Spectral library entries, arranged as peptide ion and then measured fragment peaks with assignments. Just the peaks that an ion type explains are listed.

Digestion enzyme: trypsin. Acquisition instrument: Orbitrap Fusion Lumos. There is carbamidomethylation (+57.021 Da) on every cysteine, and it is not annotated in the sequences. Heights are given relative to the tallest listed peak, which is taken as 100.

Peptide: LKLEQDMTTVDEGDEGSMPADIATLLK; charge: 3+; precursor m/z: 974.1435
104.053 5 imm M
129.102 15 y1-H2O
147.113 6 y1
217.081 5 internal DE-CO
242.186 6 b2
245.076 15 internal DE
260.196 7 y2
284.088 6 internal DEG-H2O
284.124 23 internal PAD
302.097 13 internal DEG
373.281 4 y3
397.207 11 internal PADI
417.126 8 internal DEGD
468.243 10 internal PADIA
474.328 14 y4
545.366 14 y5
569.290 11 internal PADIAT
658.448 13 y6
727.397 9 b6
773.477 11 y7
844.517 11 y8
858.444 7 b7
941.568 100 y9
959.487 10 b8
1042.514 9 b9-H2O
1060.526 9 b9
1072.603 14 y10
1141.589 9 b10-H2O
1159.609 18 b10
1216.654 18 y12
1274.628 9 b11
Confidence in the match: confident, 99%

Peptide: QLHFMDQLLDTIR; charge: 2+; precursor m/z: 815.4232
110.071 70 imm H
120.081 22 imm F
175.119 19 y1
214.155 13 a2
224.139 16 b2-H2O
257.139 22 internal HF-CO
285.134 30 internal HF
361.198 15 b3-H2O
362.181 40 b3-NH3
379.207 31 b3
389.250 42 y3
504.277 11 y4
509.248 29 b4-NH3
617.363 11 y5
640.289 9 b5-NH3
730.446 12 y6
841.482 12 y7-NH3
858.503 40 y7
973.529 43 y8
1104.569 89 y9
1251.637 100 y10
1388.696 79 y11
Confidence in the match: confident, 99%

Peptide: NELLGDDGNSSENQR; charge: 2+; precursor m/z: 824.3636
102.055 2 imm E
175.119 7 y1
199.180 7 internal LL-CO
216.097 22 a2
226.082 13 b2-H2O
227.064 2 b2-NH3
227.175 3 internal LL
243.133 2 internal EL
244.092 75 b2
303.177 4 y2
329.181 5 a3
339.166 5 b3-H2O
340.149 7 b3-NH3
357.176 66 b3
400.191 3 y3-NH3
401.165 2 internal LGDD
417.220 12 y3
546.263 5 y4
633.295 12 y5
720.326 16 y6
817.344 2 y7-NH3
834.367 6 y7
874.362 5 y8-NH3
891.389 47 y8
989.392 4 y9-NH3
1006.416 34 y9
1103.428 3 y10-H2O
1121.443 17 y10
1160.455 6 y11-H2O
1161.442 11 y11-NH3
1178.464 100 y11
1273.526 6 y12-H2O
1291.547 50 y12
1404.629 10 y13
Confidence in the match: confident, 99%

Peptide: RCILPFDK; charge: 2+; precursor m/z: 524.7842
129.102 17 y1-H2O
130.086 10 y1-NH3
147.113 17 y1
244.128 8 y2-H2O
262.139 21 y2
272.155 4 b4++
360.154 10 internal PFD
402.227 4 a3
409.205 3 y3
430.222 10 b3
506.259 16 y4
515.312 12 a4
543.306 48 b4
759.433 18 a6
787.428 20 b6
885.434 3 b7-NH3
902.452 38 b7
1048.560 100 p
Confidence in the match: confident, 99%

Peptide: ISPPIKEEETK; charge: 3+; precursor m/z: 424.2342
129.102 27 y1-H2O
130.086 12 y1-NH3
147.113 23 y1
157.097 22 internal SP-CO
173.128 27 a2
183.149 21 internal PI-CO
185.092 9 internal SP
201.123 13 b2
211.144 6 internal PI
248.160 19 y2
359.190 6 y3-H2O
506.244 7 y4
617.276 5 y5-H2O
635.287 15 y5
726.366 12 internal PIKEEE
745.370 5 y6-H2O
763.382 36 y6
876.469 10 y7
955.510 9 y8-H2O
973.517 100 y8
1052.565 5 y9-H2O
1070.570 47 y9
1157.603 8 y10
Confidence in the match: confident, 99%